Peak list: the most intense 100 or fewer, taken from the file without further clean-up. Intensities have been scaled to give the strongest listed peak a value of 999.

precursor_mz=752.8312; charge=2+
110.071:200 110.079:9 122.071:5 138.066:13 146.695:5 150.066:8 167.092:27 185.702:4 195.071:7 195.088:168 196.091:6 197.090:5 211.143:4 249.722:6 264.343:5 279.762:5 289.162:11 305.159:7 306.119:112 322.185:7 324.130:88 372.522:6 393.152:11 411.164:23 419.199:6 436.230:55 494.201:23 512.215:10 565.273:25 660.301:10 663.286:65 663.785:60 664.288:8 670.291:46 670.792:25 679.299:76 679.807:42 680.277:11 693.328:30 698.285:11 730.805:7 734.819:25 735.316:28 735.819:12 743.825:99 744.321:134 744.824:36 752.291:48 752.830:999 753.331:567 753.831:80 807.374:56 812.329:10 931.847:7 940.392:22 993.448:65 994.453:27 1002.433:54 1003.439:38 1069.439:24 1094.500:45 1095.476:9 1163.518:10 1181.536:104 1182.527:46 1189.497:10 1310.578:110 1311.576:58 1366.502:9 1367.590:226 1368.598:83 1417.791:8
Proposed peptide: HGESTWNQENRF 0.99
Precursor error: -0.8 ppm
Explained intensity: 85%
From protein: Phosphoglycerate mutase 2 (PGAM2, P15259)
Location: 11-22
Order taken from the database: none
Fragment ions: 110.071 -> H immonium | 167.092 -> a2 | 195.088 -> b2 | 196.091 -> b2 13C | 305.159 -> y2-NH3 | 306.119 -> b3-H2O | 322.185 -> y2 | 324.130 -> b3 | 393.152 -> b4-H2O | 411.164 -> b4 | 419.199 -> y3-NH3 | 436.230 -> y3 | 494.201 -> b5-H2O | 512.215 -> b5 | 565.273 -> y4 | 670.291 -> b11 2+ | 670.792 -> b11 2+ 13C | 680.277 -> b6-H2O | 693.328 -> y5 | 698.285 -> b6 | 743.825 -> p-H2O 2+ | 744.321 -> p-NH3 2+ | 744.824 -> p-NH3 2+ 13C | 752.830 -> p 2+ | 753.331 -> p 2+ 13C | 753.831 -> p 2+ 13C2 | 807.374 -> y6 | 812.329 -> b7 | 940.392 -> b8 | 993.448 -> y7 | 994.453 -> y7 13C | 1069.439 -> b9 | 1094.500 -> y8 | 1163.518 -> y9-H2O | 1181.536 -> y9 | 1310.578 -> y10 | 1311.576 -> y10 13C | 1367.590 -> y11 | 1368.598 -> y11 13C

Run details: The sample was sourced from Homo sapiens. Fragmentation type: HCD.